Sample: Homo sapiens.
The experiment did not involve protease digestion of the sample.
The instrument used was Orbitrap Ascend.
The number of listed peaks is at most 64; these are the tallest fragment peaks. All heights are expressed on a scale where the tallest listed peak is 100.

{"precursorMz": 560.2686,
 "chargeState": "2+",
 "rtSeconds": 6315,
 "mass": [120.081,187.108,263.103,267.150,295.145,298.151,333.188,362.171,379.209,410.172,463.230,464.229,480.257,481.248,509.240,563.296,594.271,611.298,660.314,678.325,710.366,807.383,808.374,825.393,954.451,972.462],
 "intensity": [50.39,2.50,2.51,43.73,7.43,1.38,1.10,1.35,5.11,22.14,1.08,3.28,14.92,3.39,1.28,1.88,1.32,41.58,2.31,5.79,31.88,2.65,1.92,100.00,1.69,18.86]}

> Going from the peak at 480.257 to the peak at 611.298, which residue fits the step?
Observed 131.041, residue mass 131.040, matched to methionine (M).

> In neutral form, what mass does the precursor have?
(m/z − 1.00728) × 2 = 1118.523 Da.

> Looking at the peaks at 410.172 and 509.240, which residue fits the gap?
The distance between the peaks is 99.068, which fits the residue mass of valine (V), 99.068.

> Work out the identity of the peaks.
{"y7+": 825.393, "imm F": 120.081, "a2+": 267.150, "y5+": 611.298, "y6+": 710.366, "b3+": 410.172, "y8+": 972.462, "y4+": 480.257, "b2+": 295.145, "y3+": 379.209, "a4+": 481.248, "y7-H2O+": 807.383, "int(FD)": 263.103, "y7-NH3+": 808.374, "b8+": 954.451, "int(FDV)": 362.171, "y5-NH3+": 594.271, "b4+": 509.240, "y4-NH3+": 463.230}

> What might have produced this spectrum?
FFDVMTGRF (99%)

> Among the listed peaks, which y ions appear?
y3, y4, y5, y6, y7 and y8.

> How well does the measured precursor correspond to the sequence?
We calculate m/z 560.2682, so the error is +0.7 ppm.

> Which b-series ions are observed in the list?
b2, b3, b4 and b8.

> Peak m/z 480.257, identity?
It is y4+ at m/z 480.257: the last 4 residues (TGRF), charge 1+.